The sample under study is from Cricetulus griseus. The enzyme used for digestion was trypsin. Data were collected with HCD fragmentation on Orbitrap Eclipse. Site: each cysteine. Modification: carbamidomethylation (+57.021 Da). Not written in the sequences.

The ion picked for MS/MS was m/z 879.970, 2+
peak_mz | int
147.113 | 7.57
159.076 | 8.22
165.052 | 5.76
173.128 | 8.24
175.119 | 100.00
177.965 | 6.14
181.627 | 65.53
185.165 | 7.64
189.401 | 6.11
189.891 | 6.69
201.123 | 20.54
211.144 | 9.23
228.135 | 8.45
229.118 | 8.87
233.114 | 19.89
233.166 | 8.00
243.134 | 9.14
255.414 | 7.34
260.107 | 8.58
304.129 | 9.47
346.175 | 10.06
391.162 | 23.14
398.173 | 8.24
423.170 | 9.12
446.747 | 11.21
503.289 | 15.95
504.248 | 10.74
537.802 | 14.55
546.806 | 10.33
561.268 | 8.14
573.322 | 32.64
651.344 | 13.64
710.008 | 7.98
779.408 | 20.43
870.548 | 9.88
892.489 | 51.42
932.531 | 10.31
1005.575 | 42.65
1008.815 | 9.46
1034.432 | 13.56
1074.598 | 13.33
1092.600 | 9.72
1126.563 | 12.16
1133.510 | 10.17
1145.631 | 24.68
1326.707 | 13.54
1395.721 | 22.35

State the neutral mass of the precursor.
It comes to 1757.925 Da, via (m/z − 1.00728) × 2.

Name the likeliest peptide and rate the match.
1. DIHTLAQLISAYSLVD (prob. 0.99)

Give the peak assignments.
mz,ion
159.076,SA internal
201.123,a2
229.118,b2
233.114,y2
446.747,b8++
503.289,b9++
537.802,b10-H2O++
546.806,b10++
573.322,b11-H2O++
651.344,b6
779.408,b7
892.489,b8
1005.575,b9
1074.598,b10-H2O
1092.600,b10
1145.631,b11-H2O
1326.707,b12
1395.721,b13-H2O